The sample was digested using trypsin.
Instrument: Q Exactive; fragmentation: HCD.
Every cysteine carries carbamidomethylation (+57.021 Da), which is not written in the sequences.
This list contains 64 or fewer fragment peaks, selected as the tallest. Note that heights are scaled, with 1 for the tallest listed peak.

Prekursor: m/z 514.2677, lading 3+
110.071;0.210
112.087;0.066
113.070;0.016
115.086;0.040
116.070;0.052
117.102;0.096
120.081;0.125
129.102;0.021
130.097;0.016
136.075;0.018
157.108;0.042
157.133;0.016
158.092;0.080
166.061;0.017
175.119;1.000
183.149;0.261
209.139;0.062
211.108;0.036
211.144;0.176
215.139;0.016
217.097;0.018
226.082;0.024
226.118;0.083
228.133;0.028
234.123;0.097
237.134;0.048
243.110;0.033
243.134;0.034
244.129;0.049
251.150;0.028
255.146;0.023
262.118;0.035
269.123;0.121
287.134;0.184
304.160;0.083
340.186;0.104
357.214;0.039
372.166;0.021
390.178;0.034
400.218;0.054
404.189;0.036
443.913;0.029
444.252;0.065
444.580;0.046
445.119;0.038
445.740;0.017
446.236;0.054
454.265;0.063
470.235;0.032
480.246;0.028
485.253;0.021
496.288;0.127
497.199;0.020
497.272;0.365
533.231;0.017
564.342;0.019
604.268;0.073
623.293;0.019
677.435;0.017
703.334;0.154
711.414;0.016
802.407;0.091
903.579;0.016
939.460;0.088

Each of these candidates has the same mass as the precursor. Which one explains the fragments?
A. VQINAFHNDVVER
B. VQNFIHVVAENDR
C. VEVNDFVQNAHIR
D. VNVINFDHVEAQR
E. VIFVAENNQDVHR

Option: B; peptide: VQNFIHVVAENDR.

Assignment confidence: 99%
Annotated peaks:
175.119,y1
110.071,H immonium
703.334,y6
120.081,F immonium
802.407,y7
939.460,y8
158.092,y1-NH3
604.268,y5
112.087,R-NH3 immonium
157.108,y1-H2O
404.189,y3
211.108,b2-NH3
390.178,internal QNF
470.235,y8 2+
228.133,b2
533.231,y4